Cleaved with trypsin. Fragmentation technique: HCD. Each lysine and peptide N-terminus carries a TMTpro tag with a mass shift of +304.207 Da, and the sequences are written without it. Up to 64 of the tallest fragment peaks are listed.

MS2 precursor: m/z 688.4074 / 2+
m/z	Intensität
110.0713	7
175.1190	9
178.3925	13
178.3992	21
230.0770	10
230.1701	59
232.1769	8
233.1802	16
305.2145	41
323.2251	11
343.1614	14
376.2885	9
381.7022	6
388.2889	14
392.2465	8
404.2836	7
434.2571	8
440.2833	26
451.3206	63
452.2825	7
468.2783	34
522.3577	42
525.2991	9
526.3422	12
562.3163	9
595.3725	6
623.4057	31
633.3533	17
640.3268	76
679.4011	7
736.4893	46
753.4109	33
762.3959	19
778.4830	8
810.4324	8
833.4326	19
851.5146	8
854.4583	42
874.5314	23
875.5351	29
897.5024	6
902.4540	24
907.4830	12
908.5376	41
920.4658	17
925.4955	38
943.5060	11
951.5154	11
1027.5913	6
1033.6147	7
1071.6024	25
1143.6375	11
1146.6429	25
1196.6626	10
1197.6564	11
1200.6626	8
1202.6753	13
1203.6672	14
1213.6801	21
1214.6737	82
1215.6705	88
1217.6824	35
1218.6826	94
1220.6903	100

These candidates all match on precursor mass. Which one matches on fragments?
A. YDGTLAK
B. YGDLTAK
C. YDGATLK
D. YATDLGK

B: YGDLTAK. Ion types: b and y; matched: 8 for A, 12 for B, 6 for C and 4 for D.

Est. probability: 99%
Fragment annotation: 305.2145 tag ion | 440.2833 a1 | 451.3206 y1 | 468.2783 b1 | 522.3577 y2 | 525.2991 b2 | 623.4057 y3 | 640.3268 b3 | 679.4011 precursor-18^2 | 736.4893 y4 | 753.4109 b4 | 851.5146 y5 | 854.4583 b5 | 897.5024 a6 | 907.4830 b6-18 | 908.5376 y6 | 925.4955 b6